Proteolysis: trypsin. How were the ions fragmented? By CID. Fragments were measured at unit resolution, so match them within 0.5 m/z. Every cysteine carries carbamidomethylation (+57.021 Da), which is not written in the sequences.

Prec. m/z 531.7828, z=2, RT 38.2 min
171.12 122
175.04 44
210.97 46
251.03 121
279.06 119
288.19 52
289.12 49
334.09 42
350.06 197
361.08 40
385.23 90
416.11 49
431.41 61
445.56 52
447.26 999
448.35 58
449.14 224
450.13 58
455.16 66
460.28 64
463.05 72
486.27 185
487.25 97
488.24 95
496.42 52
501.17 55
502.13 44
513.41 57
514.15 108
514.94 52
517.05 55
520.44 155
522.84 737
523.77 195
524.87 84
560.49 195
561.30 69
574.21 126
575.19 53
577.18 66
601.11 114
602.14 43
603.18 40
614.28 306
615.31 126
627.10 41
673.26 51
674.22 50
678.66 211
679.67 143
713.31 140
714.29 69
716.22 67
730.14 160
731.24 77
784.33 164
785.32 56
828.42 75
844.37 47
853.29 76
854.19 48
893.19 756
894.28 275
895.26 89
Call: DYAVQTPLR
Confidence: almost certain, 99%
Mass error: +0.5 ppm
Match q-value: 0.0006
Stretches of unproven order: D1-Y2
Fragment matches:
y1	175.04
a2	251.03
b2	279.06
y2	288.19
b3	350.06
y3	385.23
b4	449.14
b4 M+1	450.13
y4	486.27
prec-18^2	522.84
b5	577.18
y5	614.28
y5 M+1	615.31
y6	713.31
y6 M+1	714.29
y7	784.33
y7 M+1	785.32